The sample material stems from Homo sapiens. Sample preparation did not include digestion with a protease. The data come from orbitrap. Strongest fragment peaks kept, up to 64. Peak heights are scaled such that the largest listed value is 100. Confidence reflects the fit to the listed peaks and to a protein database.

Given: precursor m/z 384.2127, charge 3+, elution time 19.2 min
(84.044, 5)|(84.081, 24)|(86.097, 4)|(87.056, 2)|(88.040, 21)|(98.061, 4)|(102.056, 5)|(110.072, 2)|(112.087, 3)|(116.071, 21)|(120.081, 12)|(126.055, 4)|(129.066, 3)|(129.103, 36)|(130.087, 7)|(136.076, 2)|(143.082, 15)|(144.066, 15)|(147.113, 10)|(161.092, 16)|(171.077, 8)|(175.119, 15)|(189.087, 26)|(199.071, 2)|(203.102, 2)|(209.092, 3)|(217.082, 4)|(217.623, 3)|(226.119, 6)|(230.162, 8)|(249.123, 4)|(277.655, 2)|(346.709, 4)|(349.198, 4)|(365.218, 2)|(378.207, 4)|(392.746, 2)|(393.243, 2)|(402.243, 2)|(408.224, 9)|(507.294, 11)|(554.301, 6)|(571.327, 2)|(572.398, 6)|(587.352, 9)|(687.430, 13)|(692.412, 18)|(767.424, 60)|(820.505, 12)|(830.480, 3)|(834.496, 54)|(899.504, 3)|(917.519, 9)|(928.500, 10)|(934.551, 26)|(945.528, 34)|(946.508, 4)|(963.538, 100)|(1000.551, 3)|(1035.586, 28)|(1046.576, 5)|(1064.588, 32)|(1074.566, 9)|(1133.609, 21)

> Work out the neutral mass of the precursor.
Take the m/z, subtract 1.00728, multiply what remains by 3, and you get 1149.616 Da.

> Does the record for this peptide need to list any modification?
No, nothing to report.

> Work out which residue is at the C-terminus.
Lysine, written K.

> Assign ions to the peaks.
* 84.081 = immonium K-NH3
* 87.056 = immonium N
* 88.040 = a1
* 120.081 = immonium F
* 129.103 = y1-H2O
* 130.087 = y1-NH3
* 147.113 = y1
* 189.087 = a2
* 199.071 = b2-H2O
* 217.082 = b2
* 346.709 = y6^2
* 378.207 = parent-H2O^3
* 402.243 = y7-NH3^2
* 408.224 = y3
* 507.294 = y4
* 692.412 = y6
* 820.505 = y7
* 917.519 = y8-NH3
* 934.551 = y8

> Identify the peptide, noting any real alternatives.
DTNKGKVNFK, probability 0.99

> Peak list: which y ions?
y1, y3, y4, y6, y7 and y8.

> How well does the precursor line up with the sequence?
Calc. m/z 384.2120, error +1.8 ppm.

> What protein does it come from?
UPF0729 protein C18orf32 (C18orf32, Q8TCD1), residues 46 to 55.

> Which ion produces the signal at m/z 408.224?
m/z 408.224 is labelled y3, which refers to the last 3 residues (NFK), charge 1+.